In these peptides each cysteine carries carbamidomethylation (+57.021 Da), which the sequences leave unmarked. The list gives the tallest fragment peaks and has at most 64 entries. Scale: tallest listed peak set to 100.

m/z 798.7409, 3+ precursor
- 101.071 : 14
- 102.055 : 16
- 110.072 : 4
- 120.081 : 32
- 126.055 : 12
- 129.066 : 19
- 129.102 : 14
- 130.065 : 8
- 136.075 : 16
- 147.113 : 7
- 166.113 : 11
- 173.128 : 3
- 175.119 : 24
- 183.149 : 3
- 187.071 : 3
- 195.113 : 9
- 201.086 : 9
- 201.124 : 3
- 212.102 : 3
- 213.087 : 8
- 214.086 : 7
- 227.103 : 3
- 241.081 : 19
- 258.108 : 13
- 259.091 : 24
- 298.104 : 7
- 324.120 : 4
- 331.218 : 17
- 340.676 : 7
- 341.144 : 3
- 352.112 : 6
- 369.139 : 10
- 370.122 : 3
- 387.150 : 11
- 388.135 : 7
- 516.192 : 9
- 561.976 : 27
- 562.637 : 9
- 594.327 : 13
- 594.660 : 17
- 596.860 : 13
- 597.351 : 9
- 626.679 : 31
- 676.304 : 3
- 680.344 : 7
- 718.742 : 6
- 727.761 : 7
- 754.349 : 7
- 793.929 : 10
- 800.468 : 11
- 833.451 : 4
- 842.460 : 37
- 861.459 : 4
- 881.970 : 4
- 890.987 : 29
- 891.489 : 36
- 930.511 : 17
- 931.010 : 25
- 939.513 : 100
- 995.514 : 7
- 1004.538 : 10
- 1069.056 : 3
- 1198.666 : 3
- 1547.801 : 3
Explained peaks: 101.071 is a2, 102.055 is E immonium, 120.081 is F immonium, 129.066 is b2, 166.113 is y2^2+, 175.119 is y1, 187.071 is int. AD, 195.113 is int. PP, 201.086 is int. AE, 227.103 is int. EP, 241.081 is int. EE-H2O, 258.108 is b3, 259.091 is int. EE, 331.218 is y2, 340.676 is y5^2+, 369.139 is b4-H2O, 370.122 is int. EEE-H2O, 387.150 is b4, 388.135 is int. EEE, 516.192 is b5, 680.344 is y5, 793.929 is y14^2+, 833.451 is y15-H2O^2+, 842.460 is y15^2+, 890.987 is y16^2+, 891.489 is y16^2+ M+1, 930.511 is y17-H2O^2+, 931.010 is y17-H2O^2+ M+1, 939.513 is y17^2+, 995.514 is y18-NH3^2+
Possible identities:
1. GAEEEPPPPLQAVLVADSFDRR at M+1 (0.90)
PTMs: none
Chemical formula: C105H165N29O35
Matched intensity: 65%
Protein match: Translation initiation factor eIF2B subunit epsilon (EIF2B5, Q13144)
Order not fixed by the main ion series: G1-A2, P9-D17, S18-D20

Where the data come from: Taxonomy: Homo sapiens. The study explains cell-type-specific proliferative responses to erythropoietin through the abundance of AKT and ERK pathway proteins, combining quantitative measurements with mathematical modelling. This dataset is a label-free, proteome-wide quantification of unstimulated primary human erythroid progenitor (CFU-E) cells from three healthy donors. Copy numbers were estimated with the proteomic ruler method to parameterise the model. Sample details: strain: primary erythroid progenitor (CFU-E) cells; material: whole cell lysate; clinical group: healthy donor; treatment: unstimulated, growth factor deprived; method: label-free LC-MS/MS, Q Exactive. The sample was digested using trypsin. Dissociation method: HCD.